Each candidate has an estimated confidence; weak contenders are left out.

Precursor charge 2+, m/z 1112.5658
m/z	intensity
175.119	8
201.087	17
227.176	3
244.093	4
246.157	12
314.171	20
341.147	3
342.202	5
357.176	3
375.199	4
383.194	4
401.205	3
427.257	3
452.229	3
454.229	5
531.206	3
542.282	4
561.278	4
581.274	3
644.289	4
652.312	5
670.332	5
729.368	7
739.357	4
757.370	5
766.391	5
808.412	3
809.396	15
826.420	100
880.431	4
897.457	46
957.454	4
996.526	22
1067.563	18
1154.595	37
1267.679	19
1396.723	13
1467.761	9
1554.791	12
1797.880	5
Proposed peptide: AELLDQSAELSAVAPPAWEAR
Confidence: 99%
Modified residues: none
Monoisotopic mass: 2223.1172 Da
Intensity explained: 94%
Bonds covered: 18 of 20
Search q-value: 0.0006
Order taken from the database: A1-E2, P16-A17
Marked peaks:
y1+: 175.12
b2+: 201.09
internal-LL: 227.18
internal-DQ: 244.09
y2+: 246.16
b3+: 314.17
internal-LLD: 342.20
internal-LDQ: 357.18
y3+: 375.20
internal-SAEL: 401.21
b4+: 427.26
internal-PPAW: 452.23
b5+: 542.28
y4+: 561.28
internal-PPAWE: 581.27
internal-PPAWEA: 652.31
y6+: 729.37
b7-H2O+: 739.36
b7+: 757.37
y7-H2O+: 808.41
y7-NH3+: 809.40
y7+: 826.42
y8-NH3+: 880.43
y8+: 897.46
b9+: 957.45
y9+: 996.53
y10+: 1067.56
y11+: 1154.60
y12+: 1267.68
y13+: 1396.72
y14+: 1467.76
y15+: 1554.79
y17+: 1797.88

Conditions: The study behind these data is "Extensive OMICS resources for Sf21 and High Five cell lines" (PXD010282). Species listed for the study: Spodoptera frugiperda and Trichoplusia ni. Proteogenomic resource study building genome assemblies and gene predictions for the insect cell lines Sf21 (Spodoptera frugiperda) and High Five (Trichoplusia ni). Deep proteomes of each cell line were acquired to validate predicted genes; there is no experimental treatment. Recorded for this sample: strain: Sf21; material: cells; extract: tryptic peptides, high pH reversed-phase prefractionated; method: MaxQuant Andromeda peak list, HCD FTMS. Digest: trypsin. Peaks come from MaxQuant's processed lists, in which most multiply charged fragments are given as 1+.